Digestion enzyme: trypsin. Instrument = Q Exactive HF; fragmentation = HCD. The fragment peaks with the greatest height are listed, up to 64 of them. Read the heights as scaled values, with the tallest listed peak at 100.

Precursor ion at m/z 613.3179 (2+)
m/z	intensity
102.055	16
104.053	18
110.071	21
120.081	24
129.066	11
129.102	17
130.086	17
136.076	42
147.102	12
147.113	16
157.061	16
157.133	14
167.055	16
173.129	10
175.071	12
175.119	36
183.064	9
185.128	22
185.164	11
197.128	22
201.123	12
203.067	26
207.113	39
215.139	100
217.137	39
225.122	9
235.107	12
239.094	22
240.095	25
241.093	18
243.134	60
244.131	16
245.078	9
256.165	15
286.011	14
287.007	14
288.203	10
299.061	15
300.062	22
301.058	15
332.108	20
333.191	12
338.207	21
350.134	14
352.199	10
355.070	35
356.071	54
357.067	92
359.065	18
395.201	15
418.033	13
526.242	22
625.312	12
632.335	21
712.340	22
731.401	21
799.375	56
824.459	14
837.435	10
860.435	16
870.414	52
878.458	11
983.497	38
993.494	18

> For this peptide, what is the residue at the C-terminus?
Arginine (R)

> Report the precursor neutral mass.
1224.621 Da = 2 × (m/z − 1.00728).

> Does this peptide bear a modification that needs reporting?
No.

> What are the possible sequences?
#1 EILASSVMYGR, 99%

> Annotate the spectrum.
175.119 → y1
395.201 → y3
526.242 → y4
625.312 → y5
712.340 → y6
799.375 → y7
870.414 → y8
983.497 → y9
243.134 → b2
225.122 → b2-18
338.207 → b3-18
102.055 → a1
215.139 → a2
104.053 → imm(M)
136.076 → imm(Y)

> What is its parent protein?
SAM domain-containing protein (CHLRE_01g004550v5, A0A2K3E531), residues 1291 to 1301.

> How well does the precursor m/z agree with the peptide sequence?
Against the calculated m/z of 613.3159, the error is +3.3 ppm.

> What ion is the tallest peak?
The peak at m/z 215.139 is a2: the first 2 residues (EI), charge 1+, minus CO.